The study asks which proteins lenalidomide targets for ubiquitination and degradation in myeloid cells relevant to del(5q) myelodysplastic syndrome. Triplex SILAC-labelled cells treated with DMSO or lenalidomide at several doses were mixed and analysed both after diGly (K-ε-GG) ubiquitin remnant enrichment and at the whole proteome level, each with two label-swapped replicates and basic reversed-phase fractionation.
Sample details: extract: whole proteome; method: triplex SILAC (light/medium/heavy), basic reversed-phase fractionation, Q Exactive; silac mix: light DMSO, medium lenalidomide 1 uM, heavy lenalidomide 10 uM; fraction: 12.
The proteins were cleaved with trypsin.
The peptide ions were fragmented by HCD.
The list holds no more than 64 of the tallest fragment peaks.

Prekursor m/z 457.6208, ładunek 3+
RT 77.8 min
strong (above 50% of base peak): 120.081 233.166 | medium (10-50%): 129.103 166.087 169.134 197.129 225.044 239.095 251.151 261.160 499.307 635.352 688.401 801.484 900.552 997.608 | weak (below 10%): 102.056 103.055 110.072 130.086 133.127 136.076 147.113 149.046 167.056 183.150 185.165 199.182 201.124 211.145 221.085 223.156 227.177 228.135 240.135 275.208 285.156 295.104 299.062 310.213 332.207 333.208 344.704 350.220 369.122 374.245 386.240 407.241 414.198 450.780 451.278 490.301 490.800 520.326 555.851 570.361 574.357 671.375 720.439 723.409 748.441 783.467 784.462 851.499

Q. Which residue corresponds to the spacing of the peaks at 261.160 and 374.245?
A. Measured gap 113.085 versus residue mass 113.084: a match to leucine or isoleucine (L/I).

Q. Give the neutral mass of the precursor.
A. First m/z − 1.00728, then × 3: 1369.841 Da.

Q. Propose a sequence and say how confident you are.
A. FLIPVLNGLEKK
Confidence: 0.99

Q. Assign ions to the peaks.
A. 102.056 is immonium E | 120.081 is immonium F | 129.103 is y1-H2O | 130.086 is y1-NH3 | 147.113 is y1 | 169.134 is PV-CO internal | 183.150 is IP-CO internal | 197.129 is PV internal | 199.182 is LI-CO internal | 211.145 is IP internal | 227.177 is LI internal | 228.135 is LN internal | 233.166 is a2 | 261.160 is b2 | 275.208 is y2 | 285.156 is LNG internal | 310.213 is IPV internal | 333.208 is y9^3+ | 344.704 is y6^2+ | 374.245 is b3 | 386.240 is y3-H2O | 414.198 is NGLE internal | 450.780 is y8^2+ | 451.278 is y8^2+ isotope | 490.301 is y9-H2O^2+ | 490.800 is y9-H2O^2+ isotope | 499.307 is y9^2+ | 555.851 is y10^2+ | 570.361 is b5 | 574.357 is y5 | 671.375 is y6-NH3 | 688.401 is y6 | 783.467 is y7-H2O | 784.462 is y7-NH3 | 801.484 is y7 | 900.552 is y8 | 997.608 is y9